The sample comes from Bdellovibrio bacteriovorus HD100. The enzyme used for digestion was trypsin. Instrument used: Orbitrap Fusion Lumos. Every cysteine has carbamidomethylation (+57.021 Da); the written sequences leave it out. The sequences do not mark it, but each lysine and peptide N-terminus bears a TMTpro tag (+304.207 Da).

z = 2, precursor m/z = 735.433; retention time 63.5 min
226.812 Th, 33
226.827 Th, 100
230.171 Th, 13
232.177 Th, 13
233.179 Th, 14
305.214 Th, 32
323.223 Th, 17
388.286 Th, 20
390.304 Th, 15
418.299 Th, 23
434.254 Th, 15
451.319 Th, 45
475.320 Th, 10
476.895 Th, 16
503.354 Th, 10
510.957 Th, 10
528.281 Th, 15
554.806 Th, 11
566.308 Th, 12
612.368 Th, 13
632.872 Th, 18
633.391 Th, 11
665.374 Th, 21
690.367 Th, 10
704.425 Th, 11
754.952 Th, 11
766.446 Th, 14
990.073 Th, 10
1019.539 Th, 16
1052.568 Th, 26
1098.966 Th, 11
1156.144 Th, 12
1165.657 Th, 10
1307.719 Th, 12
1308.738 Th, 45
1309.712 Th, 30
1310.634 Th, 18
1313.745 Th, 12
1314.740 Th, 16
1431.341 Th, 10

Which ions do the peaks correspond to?
305.214,whole tag
390.304,a1
418.299,b1
451.319,y1
475.320,b2
633.391,b4
704.425,b5
766.446,y3
1019.539,b7
1052.568,y7

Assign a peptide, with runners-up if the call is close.
LGGTAWEK - near certain